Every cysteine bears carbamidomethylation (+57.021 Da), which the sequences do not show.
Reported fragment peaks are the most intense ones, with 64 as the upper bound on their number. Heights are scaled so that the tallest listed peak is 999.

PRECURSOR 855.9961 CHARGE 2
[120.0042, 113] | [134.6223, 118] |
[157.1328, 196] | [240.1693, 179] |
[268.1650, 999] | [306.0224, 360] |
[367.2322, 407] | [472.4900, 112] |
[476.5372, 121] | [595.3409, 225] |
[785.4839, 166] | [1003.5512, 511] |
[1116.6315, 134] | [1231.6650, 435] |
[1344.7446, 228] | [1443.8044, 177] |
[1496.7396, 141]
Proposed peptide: [Delta:H(2)C(2)]-IQVIDISMILAEAIR (0.40)
Neutral mass: 1709.978 Da
Ion assignments: a2 (240.1693) | b2 (268.1650) | b3 (367.2322) | b5 (595.3409) | y7 (785.4839) | y9 (1003.5512) | y10 (1116.6315) | y11 (1231.6650) | y12 (1344.7446) | y13 (1443.8044)

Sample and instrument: The material is from Homo sapiens. Sample details: run type: fraction series; material: kidney cortex biopsy, pooled; fraction: gel slice 16. Proteins were subjected to digestion with trypsin. The spectra were recorded on Q Exactive HF.